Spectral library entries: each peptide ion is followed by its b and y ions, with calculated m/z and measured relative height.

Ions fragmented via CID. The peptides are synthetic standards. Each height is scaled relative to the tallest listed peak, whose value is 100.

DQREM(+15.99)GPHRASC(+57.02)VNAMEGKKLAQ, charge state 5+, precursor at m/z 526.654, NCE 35
1) 147.076 ... 1 = y1+
2) 196.467 ... 1 = y5+++
3) 200.601 ... 1 = b3++
4) 215.475 ... 1 = y6+++
5) 218.114 ... 1 = y2+
6) 230.150 ... 1 = y4++
7) 244.093 ... 2 = b2+
8) 258.489 ... 1 = y7+++
9) 265.122 ... 1 = b4++
10) 294.197 ... 1 = y5++
11) 302.169 ... 1 = y8+++
12) 322.708 ... 29 = y6++
13) 323.140 ... 29 = b8+++
14) 331.198 ... 2 = y3+
15) 338.640 ... 1 = b5++
16) 363.862 ... 1 = y10+++
17) 367.150 ... 1 = b6++
18) 375.174 ... 1 = b9+++
19) 387.229 ... 2 = y7++
20) 400.194 ... 3 = b3+
21) 450.229 ... 5 = y12+++
22) 452.750 ... 4 = y8++
23) 459.293 ... 6 = y4+
24) 479.239 ... 5 = y13+++
25) 481.207 ... 6 = b12+++
26) 484.206 ... 9 = b8++
27) 488.268 ... 18 = y9++
28) 502.918 ... 3 = y14+++
29) 514.230 ... 100 = b13+++
30) 529.237 ... 2 = b4+
31) 545.290 ... 10 = y10++
32) 554.952 ... 8 = y15+++
33) 562.257 ... 2 = b9++
34) 587.388 ... 5 = y5+
35) 594.824 ... 5 = y11++
36) 597.775 ... 19 = b10++
37) 600.638 ... 11 = y16+++
38) 619.603 ... 10 = b16+++
39) 632.989 ... 8 = y17+++
40) 641.291 ... 5 = b11++
41) 644.409 ... 10 = y6+
42) 651.996 ... 16 = y18+++
43) 662.617 ... 11 = b17+++
44) 674.839 ... 6 = y12++
45) 676.272 ... 5 = b5+
46) 681.625 ... 4 = b18+++
47) 718.355 ... 3 = y13++
48) 721.307 ... 6 = b12++
49) 724.323 ... 3 = b19+++
50) 733.293 ... 3 = b6+
51) 744.022 ... 1 = y20+++
52) 753.874 ... 1 = y14++
53) 770.841 ... 5 = b13++
54) 773.452 ... 6 = y7+
55) 827.862 ... 9 = b14++
56) 830.346 ... 1 = b7+
57) 831.924 ... 2 = y15++
58) 838.742 ... 1 = y22+++
59) 863.381 ... 18 = b15++
60) 900.454 ... 1 = y16++
61) 904.492 ... 2 = y8+
62) 928.901 ... 4 = b16++
63) 967.405 ... 1 = b8+
64) 975.529 ... 1 = y9+
65) 1021.933 ... 1 = b18++
66) 1085.981 ... 1 = b19++
67) 1089.572 ... 1 = y10+
68) 1123.506 ... 1 = b9+
69) 1150.028 ... 1 = b20++
70) 1206.570 ... 1 = b21++

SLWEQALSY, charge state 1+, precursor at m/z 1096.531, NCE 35
1) 382.197 ... 1 = y3+
2) 387.203 ... 2 = b3+
3) 453.234 ... 1 = y4+
4) 516.245 ... 3 = b4+
5) 581.293 ... 5 = y5+
6) 644.304 ... 7 = b5+
7) 710.336 ... 3 = y6+
8) 715.341 ... 42 = b6+
9) 828.425 ... 94 = b7+
10) 896.415 ... 9 = y7+
11) 915.457 ... 100 = b8+
12) 1009.499 ... 1 = y8+

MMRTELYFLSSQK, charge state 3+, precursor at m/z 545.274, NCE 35
1) 210.098 ... 1 = b3++
2) 225.121 ... 1 = y4++
3) 260.622 ... 1 = b4++
4) 263.088 ... 1 = b2+
5) 275.171 ... 1 = y2+
6) 281.663 ... 5 = y5++
7) 325.143 ... 2 = b5++
8) 355.198 ... 30 = y6++
9) 362.203 ... 17 = y3+
10) 381.685 ... 12 = b6++
11) 419.189 ... 2 = b3+
12) 436.729 ... 24 = y7++
13) 449.235 ... 100 = y4+
14) 463.217 ... 49 = b7++
15) 493.271 ... 3 = y8++
16) 520.237 ... 4 = b4+
17) 536.751 ... 36 = b8++
18) 562.320 ... 53 = y5+
19) 593.293 ... 49 = b9++
20) 608.316 ... 1 = y10++
21) 636.809 ... 19 = b10++
22) 649.280 ... 6 = b5+
23) 680.325 ... 2 = b11++
24) 686.367 ... 7 = y11++
25) 709.388 ... 57 = y6+
26) 744.355 ... 11 = b12++
27) 751.887 ... 12 = y12++
28) 762.364 ... 23 = b6+
29) 872.451 ... 11 = y7+
30) 925.427 ... 25 = b7+
31) 985.535 ... 1 = y8+
32) 1072.495 ... 8 = b8+
33) 1185.579 ... 1 = b9+
34) 1272.612 ... 1 = b10+
35) 1359.644 ... 1 = b11+

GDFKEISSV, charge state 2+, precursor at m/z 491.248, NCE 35
1) 173.056 ... 5 = b2+
2) 205.118 ... 26 = y2+
3) 289.134 ... 1 = b5++
4) 292.150 ... 52 = y3+
5) 320.124 ... 5 = b3+
6) 331.690 ... 1 = y6++
7) 345.676 ... 1 = b6++
8) 389.193 ... 1 = b7++
9) 405.224 ... 25 = y7++
10) 405.234 ... 25 = y4+
11) 432.709 ... 32 = b8++
12) 448.219 ... 5 = b4+
13) 462.737 ... 2 = y8++
14) 534.277 ... 10 = y5+
15) 577.262 ... 6 = b5+
16) 662.372 ... 17 = y6+
17) 690.346 ... 100 = b6+
18) 777.378 ... 41 = b7+
19) 809.440 ... 19 = y7+
20) 864.410 ... 51 = b8+
21) 924.467 ... 1 = y8+

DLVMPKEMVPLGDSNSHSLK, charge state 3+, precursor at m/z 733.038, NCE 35
1) 229.118 ... 6 = b2+
2) 260.197 ... 1 = y2+
3) 286.164 ... 1 = y5++
4) 328.187 ... 12 = b3+
5) 343.185 ... 1 = y6++
6) 347.229 ... 2 = y3+
7) 386.701 ... 6 = y7++
8) 444.215 ... 2 = y8++
9) 459.227 ... 4 = b4+
10) 472.725 ... 12 = y9++
11) 472.733 ... 12 = b8++
12) 484.288 ... 2 = y4+
13) 522.267 ... 3 = b9++
14) 529.267 ... 3 = y10++
15) 556.280 ... 5 = b5+
16) 570.793 ... 12 = b10++
17) 571.320 ... 12 = y5+
18) 577.794 ... 100 = y11++
19) 627.328 ... 5 = y12++
20) 627.335 ... 5 = b11++
21) 684.375 ... 2 = b6+
22) 685.363 ... 6 = y6+
23) 692.848 ... 2 = y13++
24) 713.359 ... 2 = b13++
25) 756.875 ... 1 = b14++
26) 757.369 ... 2 = y14++
27) 772.395 ... 9 = y7+
28) 813.417 ... 6 = b7+
29) 821.417 ... 1 = y15++
30) 857.413 ... 2 = b16++
31) 869.943 ... 79 = y16++
32) 887.422 ... 11 = y8+
33) 925.942 ... 13 = b17++
34) 935.464 ... 44 = y17++
35) 944.443 ... 63 = y9+
36) 944.458 ... 63 = b8+
37) 969.458 ... 4 = b18++
38) 984.998 ... 30 = y18++
39) 1026.000 ... 8 = b19++
40) 1041.540 ... 3 = y19++
41) 1043.526 ... 54 = b9+
42) 1057.527 ... 9 = y10+
43) 1140.579 ... 1 = b10+
44) 1154.580 ... 39 = y11+
45) 1253.648 ... 2 = y12+
46) 1253.663 ... 2 = b11+
47) 1310.685 ... 1 = b12+
48) 1384.689 ... 1 = y13+
49) 1425.712 ... 2 = b13+
50) 1512.744 ... 1 = b14+
51) 1513.732 ... 1 = y14+
52) 1626.787 ... 1 = b15+
53) 1641.827 ... 1 = y15+
54) 1713.819 ... 1 = b16+

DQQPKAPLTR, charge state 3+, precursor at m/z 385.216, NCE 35
1) 175.119 ... 6 = y1+
2) 195.129 ... 1 = y3++
3) 243.655 ... 100 = y4++
4) 244.093 ... 100 = b2+
5) 276.167 ... 12 = y2+
6) 279.174 ... 15 = y5++
7) 299.153 ... 10 = b5++
8) 334.672 ... 77 = b6++
9) 343.221 ... 11 = y6++
10) 372.151 ... 17 = b3+
11) 389.251 ... 7 = y3+
12) 391.748 ... 63 = y7++
13) 439.740 ... 8 = b8++
14) 455.777 ... 73 = y8++
15) 469.204 ... 5 = b4+
16) 486.303 ... 44 = y4+
17) 490.264 ... 4 = b9++
18) 519.806 ... 11 = y9++
19) 557.341 ... 13 = y5+
20) 597.299 ... 4 = b5+
21) 668.336 ... 15 = b6+
22) 685.436 ... 2 = y6+
23) 765.389 ... 1 = b7+
24) 878.473 ... 1 = b8+

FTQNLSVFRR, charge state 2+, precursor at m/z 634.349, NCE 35
1) 249.123 ... 7 = b2+
2) 331.220 ... 8 = y2+
3) 377.182 ... 7 = b3+
4) 389.240 ... 12 = y6++
5) 446.262 ... 30 = y7++
6) 478.288 ... 14 = y3+
7) 491.225 ... 12 = b4+
8) 510.291 ... 38 = y8++
9) 547.293 ... 10 = b9++
10) 560.815 ... 60 = y9++
11) 604.309 ... 100 = b5+
12) 664.389 ... 29 = y5+
13) 691.341 ... 6 = b6+
14) 777.473 ... 13 = y6+
15) 790.409 ... 9 = b7+
16) 891.516 ... 12 = y7+
17) 937.478 ... 3 = b8+
18) 1019.574 ... 4 = y8+
19) 1093.579 ... 89 = b9+
20) 1120.622 ... 6 = y9+

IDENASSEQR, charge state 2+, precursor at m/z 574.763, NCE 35
1) 175.119 ... 5 = y1+
2) 229.118 ... 21 = b2+
3) 303.178 ... 22 = y2+
4) 339.164 ... 1 = y6++
5) 358.161 ... 7 = b3+
6) 396.186 ... 1 = y7++
7) 432.220 ... 16 = y3+
8) 460.707 ... 12 = y8++
9) 472.204 ... 12 = b4+
10) 518.221 ... 7 = y9++
11) 519.252 ... 37 = y4+
12) 543.241 ... 38 = b5+
13) 606.284 ... 100 = y5+
14) 630.273 ... 8 = b6+
15) 677.321 ... 30 = y6+
16) 717.305 ... 3 = b7+
17) 791.364 ... 32 = y7+
18) 846.348 ... 5 = b8+
19) 920.407 ... 29 = y8+
20) 974.406 ... 5 = b9+
21) 1035.434 ... 12 = y9+

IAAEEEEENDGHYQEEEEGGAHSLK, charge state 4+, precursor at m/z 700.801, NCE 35
1) 256.166 ... 18 = b3+
2) 260.197 ... 5 = y2+
3) 266.808 ... 1 = y8+++
4) 278.166 ... 1 = y5++
5) 306.677 ... 2 = y6++
6) 335.188 ... 13 = y7++
7) 347.229 ... 18 = y3+
8) 385.208 ... 28 = b4+
9) 399.709 ... 14 = y8++
10) 438.537 ... 9 = y12+++
11) 464.230 ... 11 = y9++
12) 484.288 ... 18 = y4+
13) 492.892 ... 4 = y13+++
14) 514.251 ... 28 = b5+
15) 528.751 ... 14 = y10++
16) 555.325 ... 15 = y5+
17) 557.585 ... 49 = y15+++
18) 593.273 ... 58 = y11++
19) 595.927 ... 15 = y16+++
20) 612.346 ... 26 = y6+
21) 643.293 ... 16 = b6+
22) 657.302 ... 18 = y12++
23) 669.368 ... 100 = y7+
24) 738.834 ... 28 = y13++
25) 744.300 ... 11 = b13++
26) 762.984 ... 2 = y20+++
27) 772.336 ... 15 = b7+
28) 798.410 ... 42 = y8+
29) 808.329 ... 27 = b14++
30) 818.658 ... 14 = b22+++
31) 835.874 ... 58 = y15++
32) 847.669 ... 13 = b23+++
33) 885.364 ... 2 = b24+++
34) 893.387 ... 38 = y16++
35) 901.379 ... 11 = b8+
36) 927.453 ... 29 = y9+
37) 1001.893 ... 33 = b17++
38) 1015.421 ... 52 = b9+
39) 1056.496 ... 9 = y10+
40) 1094.925 ... 1 = b19++
41) 1123.436 ... 4 = b20++
42) 1130.448 ... 8 = b10+
43) 1158.954 ... 6 = b21++
44) 1185.538 ... 6 = y11+
45) 1187.470 ... 5 = b11+
46) 1313.597 ... 1 = y12+
47) 1324.529 ... 1 = b12+
48) 1476.660 ... 1 = y13+
49) 1487.592 ... 1 = b13+
50) 1615.651 ... 1 = b14+
51) 1744.693 ... 1 = b15+

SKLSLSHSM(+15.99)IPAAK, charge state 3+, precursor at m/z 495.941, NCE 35
1) 147.113 ... 2 = y1+
2) 165.113 ... 1 = b3++
3) 193.624 ... 1 = y4++
4) 216.134 ... 11 = b2+
5) 218.150 ... 1 = y2+
6) 250.166 ... 1 = y5++
7) 265.171 ... 1 = b5++
8) 289.187 ... 1 = y3+
9) 308.687 ... 1 = b6++
10) 323.683 ... 1 = y6++
11) 329.218 ... 5 = b3+
12) 367.199 ... 4 = y7++
13) 377.216 ... 3 = b7++
14) 386.240 ... 6 = y4+
15) 416.250 ... 3 = b4+
16) 420.732 ... 4 = b8++
17) 435.729 ... 4 = y8++
18) 479.245 ... 13 = y9++
19) 499.324 ... 1 = y5+
20) 529.334 ... 2 = b5+
21) 535.787 ... 5 = y10++
22) 550.792 ... 3 = b10++
23) 579.303 ... 33 = y11++
24) 599.318 ... 1 = b11++
25) 616.366 ... 3 = b6+
26) 634.837 ... 6 = b12++
27) 635.845 ... 100 = y12++
28) 646.359 ... 2 = y6+
29) 670.356 ... 12 = b13++
30) 733.391 ... 5 = y7+
31) 753.425 ... 1 = b7+
32) 840.457 ... 1 = b8+
33) 870.450 ... 1 = y8+
34) 957.482 ... 1 = y9+
35) 987.493 ... 1 = b9+
36) 1070.566 ... 1 = y10+
37) 1100.577 ... 1 = b10+
38) 1157.598 ... 1 = y11+

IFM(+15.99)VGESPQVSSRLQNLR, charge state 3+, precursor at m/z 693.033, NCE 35
1) 261.160 ... 4 = b2+
2) 288.203 ... 1 = y2+
3) 322.198 ... 1 = y5++
4) 400.248 ... 1 = y6++
5) 402.246 ... 1 = y3+
6) 408.195 ... 14 = b3+
7) 443.764 ... 1 = y7++
8) 487.281 ... 1 = y8++
9) 507.264 ... 7 = b4+
10) 530.305 ... 1 = y4+
11) 564.285 ... 5 = b5+
12) 600.844 ... 4 = y10++
13) 643.389 ... 1 = y5+
14) 649.370 ... 15 = y11++
15) 717.856 ... 1 = b13++
16) 757.408 ... 23 = y13++
17) 774.398 ... 1 = b14++
18) 780.360 ... 1 = b7+
19) 785.918 ... 100 = y14++
20) 799.490 ... 1 = y6+
21) 835.453 ... 70 = y15++
22) 838.427 ... 1 = b15++
23) 877.412 ... 3 = b8+
24) 886.522 ... 1 = y7+
25) 895.449 ... 1 = b16++
26) 908.970 ... 63 = y16++
27) 973.554 ... 1 = y8+
28) 982.505 ... 2 = y17++
29) 1005.471 ... 1 = b9+
30) 1072.622 ... 1 = y9+
31) 1104.539 ... 1 = b10+
32) 1191.571 ... 1 = b11+
33) 1200.681 ... 1 = y10+
34) 1278.604 ... 1 = b12+
35) 1297.734 ... 1 = y11+

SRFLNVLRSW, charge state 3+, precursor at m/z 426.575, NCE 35
1) 205.097 ... 13 = y1+
2) 244.140 ... 2 = b2+
3) 252.650 ... 2 = b4++
4) 281.161 ... 19 = y4++
5) 292.129 ... 9 = y2+
6) 309.672 ... 20 = b5++
7) 330.695 ... 18 = y5++
8) 359.206 ... 80 = b6++
9) 387.716 ... 12 = y6++
10) 391.209 ... 12 = b3+
11) 415.748 ... 23 = b7++
12) 444.259 ... 1 = y7++
13) 448.230 ... 50 = y3+
14) 493.798 ... 13 = b8++
15) 504.293 ... 6 = b4+
16) 517.793 ... 3 = y8++
17) 537.314 ... 28 = b9++
18) 561.314 ... 100 = y4+
19) 595.843 ... 2 = y9++
20) 618.336 ... 20 = b5+
21) 660.383 ... 11 = y5+
22) 717.404 ... 11 = b6+
23) 774.426 ... 2 = y6+
24) 887.510 ... 1 = y7+
25) 986.589 ... 1 = b8+

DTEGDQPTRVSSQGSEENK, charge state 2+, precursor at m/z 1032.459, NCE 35
1) 346.124 ... 1 = b3+
2) 390.198 ... 3 = y3+
3) 532.746 ... 1 = y10++
4) 606.273 ... 5 = y5+
5) 646.231 ... 1 = b6+
6) 661.321 ... 3 = y12++
7) 663.294 ... 7 = y6+
8) 701.316 ... 15 = b13++
9) 729.826 ... 2 = b14++
10) 743.284 ... 7 = b7+
11) 773.876 ... 85 = y14++
12) 791.353 ... 4 = y7+
13) 831.390 ... 4 = y15++
14) 859.901 ... 42 = y16++
15) 878.385 ... 12 = y8+
16) 902.385 ... 3 = b17++
17) 924.422 ... 18 = y17++
18) 959.406 ... 2 = b18++
19) 965.417 ... 32 = y9+
20) 974.946 ... 100 = y18++
21) 1000.433 ... 24 = b9+
22) 1064.485 ... 15 = y10+
23) 1099.501 ... 34 = b10+
24) 1186.533 ... 33 = b11+
25) 1220.587 ... 10 = y11+
26) 1273.566 ... 29 = b12+
27) 1321.634 ... 4 = y12+
28) 1401.624 ... 38 = b13+
29) 1418.687 ... 26 = y13+
30) 1458.646 ... 22 = b14+
31) 1545.678 ... 13 = b15+
32) 1546.746 ... 4 = y14+
33) 1674.720 ... 23 = b16+
34) 1803.763 ... 27 = b17+